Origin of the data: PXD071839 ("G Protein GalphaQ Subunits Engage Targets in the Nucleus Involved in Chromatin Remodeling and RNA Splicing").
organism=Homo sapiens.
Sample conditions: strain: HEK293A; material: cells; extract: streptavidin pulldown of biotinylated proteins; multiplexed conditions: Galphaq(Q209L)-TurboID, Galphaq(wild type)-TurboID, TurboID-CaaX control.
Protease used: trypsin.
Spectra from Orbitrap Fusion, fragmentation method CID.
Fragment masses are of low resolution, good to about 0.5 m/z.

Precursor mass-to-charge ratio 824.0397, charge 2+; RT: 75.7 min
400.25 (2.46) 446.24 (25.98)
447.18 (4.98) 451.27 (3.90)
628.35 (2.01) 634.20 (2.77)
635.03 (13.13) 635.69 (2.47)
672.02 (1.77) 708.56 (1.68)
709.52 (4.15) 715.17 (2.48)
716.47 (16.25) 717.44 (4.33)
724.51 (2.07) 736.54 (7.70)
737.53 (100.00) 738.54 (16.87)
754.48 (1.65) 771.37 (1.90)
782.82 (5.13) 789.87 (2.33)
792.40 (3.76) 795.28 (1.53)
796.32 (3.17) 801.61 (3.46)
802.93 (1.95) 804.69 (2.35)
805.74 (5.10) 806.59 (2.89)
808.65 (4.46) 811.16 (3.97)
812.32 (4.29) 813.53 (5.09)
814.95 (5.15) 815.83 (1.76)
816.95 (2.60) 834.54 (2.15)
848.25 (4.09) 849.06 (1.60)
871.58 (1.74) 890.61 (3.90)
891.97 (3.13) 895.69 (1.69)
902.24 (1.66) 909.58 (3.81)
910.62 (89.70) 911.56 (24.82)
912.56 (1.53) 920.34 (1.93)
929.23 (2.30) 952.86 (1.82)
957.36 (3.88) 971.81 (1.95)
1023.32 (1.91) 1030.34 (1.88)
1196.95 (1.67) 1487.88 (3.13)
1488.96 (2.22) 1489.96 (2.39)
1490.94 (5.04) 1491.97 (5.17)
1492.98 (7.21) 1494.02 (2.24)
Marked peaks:
  451.27 y1+ +K(+304.21)
  716.47 y4+ +PPA
  813.53 y5+ +P
  910.62 y6+ +P
  737.53 b1+ +(+304.21)-K(+304.21)
  834.54 b2+ +P
  709.52 a1+
  717.44 y4+ isotope
  738.54 b1+ isotope
  911.56 y6+ isotope
Leading candidate: (+304.21)-K(+304.21)PPPPAK(+304.21)
Match probability: 85%
Next best: something unlisted, probability 15%
PTMs: a TMTpro tag on the N-terminus, a TMTpro tag on K1 and a TMTpro tag on K7
Chemical formula: C59[13C]21H134N12[15N]6O17
Theoretical neutral mass: 1646.0701 Da
Error: -3.2 ppm
Explained intensity: 58%
Cleavages seen: 4 of 6
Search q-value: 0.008
Residues whose order the peaks leave open: P4-A6